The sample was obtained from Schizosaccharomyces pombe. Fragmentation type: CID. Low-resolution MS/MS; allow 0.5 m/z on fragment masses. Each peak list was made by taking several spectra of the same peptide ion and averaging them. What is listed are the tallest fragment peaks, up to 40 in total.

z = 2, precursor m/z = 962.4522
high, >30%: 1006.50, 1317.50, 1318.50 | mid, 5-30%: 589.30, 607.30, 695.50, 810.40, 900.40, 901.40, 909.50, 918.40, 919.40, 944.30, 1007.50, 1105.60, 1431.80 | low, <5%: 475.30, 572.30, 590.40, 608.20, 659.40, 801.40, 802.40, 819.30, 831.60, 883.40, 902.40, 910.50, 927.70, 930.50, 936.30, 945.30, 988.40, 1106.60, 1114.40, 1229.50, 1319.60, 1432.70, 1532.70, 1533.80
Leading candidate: YVETNPDVPVDSFNAEK (99%)
Modifications: none; Theoretical neutral mass: 1922.8898 Da; Share of listed intensity explained: 86%; Protein's organism: Schizosaccharomyces pombe; Order taken from the database: Y1-V2, P6-D7, S12-K17
Fragment assignments: 475.30 b4-H2O+ | 589.30 b5-H2O+ | 607.30 b5+ | 659.40 y12++ | 695.50 y6+ | 801.40 b7-H2O+ | 802.40 b7-NH3+ | 810.40 y7+ | 819.30 b7+ | 831.60 y15++ | 900.40 b8-H2O+ | 909.50 y8+ | 910.50 y8+ isotope | 918.40 b8+ | 919.40 b8+ isotope | 988.40 y9-H2O+ | 1006.50 y9+ | 1007.50 y9+ isotope | 1105.60 y10+ | 1106.60 y10+ isotope | 1229.50 b11+ | 1317.50 y12+ | 1318.50 y12+ isotope | 1431.80 y13+ | 1432.70 y13+ isotope | 1532.70 y14+ | 1533.80 y14+ isotope